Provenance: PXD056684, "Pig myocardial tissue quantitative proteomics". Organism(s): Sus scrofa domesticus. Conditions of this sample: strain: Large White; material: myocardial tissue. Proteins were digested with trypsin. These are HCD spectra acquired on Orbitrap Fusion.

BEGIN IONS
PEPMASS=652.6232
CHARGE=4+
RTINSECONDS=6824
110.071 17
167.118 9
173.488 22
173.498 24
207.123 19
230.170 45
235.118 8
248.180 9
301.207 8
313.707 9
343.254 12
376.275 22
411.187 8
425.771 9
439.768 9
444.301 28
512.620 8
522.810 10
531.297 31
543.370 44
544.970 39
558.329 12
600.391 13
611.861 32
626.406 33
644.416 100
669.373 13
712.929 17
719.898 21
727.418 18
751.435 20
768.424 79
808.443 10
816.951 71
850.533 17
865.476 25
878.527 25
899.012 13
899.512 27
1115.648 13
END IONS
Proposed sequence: (tmt)-LTVTPHPPPTDTTLRPMFK(tmt)
ID confidence: 99%
Other contenders: n/a
Elemental formula: C114[13C]8H197N27[15N]2O31S
Labelled peaks:
y_1 376.275
y_4 751.435
y_8++ 611.861
y_9++ 669.373
y_10++ 719.898
y_11++ 768.424
y_11+++ 512.620
y_12++ 816.951
y_12+++ 544.970
y_13++ 865.476
b_1 343.254
b_2 444.301
b_3 543.370
b_4 644.416
b_6 878.527
b_6++ 439.768
y_12-NH3++ 808.443
b_4-H2O 626.406
a_6 850.533
int PH-CO 207.123
int PH 235.118
int PPTD 411.187
imm H 110.071
tag ion 230.170